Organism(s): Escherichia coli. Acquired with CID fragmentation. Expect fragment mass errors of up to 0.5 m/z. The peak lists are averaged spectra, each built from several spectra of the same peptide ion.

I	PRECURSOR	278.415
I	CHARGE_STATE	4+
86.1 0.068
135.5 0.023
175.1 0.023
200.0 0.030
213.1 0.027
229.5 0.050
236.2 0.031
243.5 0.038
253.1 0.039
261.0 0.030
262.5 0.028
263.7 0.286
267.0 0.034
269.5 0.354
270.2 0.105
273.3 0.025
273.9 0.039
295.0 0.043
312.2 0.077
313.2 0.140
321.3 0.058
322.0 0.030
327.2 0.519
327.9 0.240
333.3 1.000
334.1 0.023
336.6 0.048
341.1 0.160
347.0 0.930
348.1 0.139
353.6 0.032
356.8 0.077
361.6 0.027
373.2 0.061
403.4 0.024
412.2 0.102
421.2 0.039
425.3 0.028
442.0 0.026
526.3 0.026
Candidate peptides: {"IRESVTIHR": "99%"}
Molecular formula: C47H83N17O14; Protein's organism: Escherichia coli; Order not fixed by the main ion series: S4-V5
Ions assigned:
y1+	175.1
y4++	263.7
b2+	270.2
y2+	312.2
y5++ or b8+++	313.2
y8+++	333.3
y6++	356.8
y7-H2O++	412.2
y7++	421.2
y3+	425.3
y4+	526.3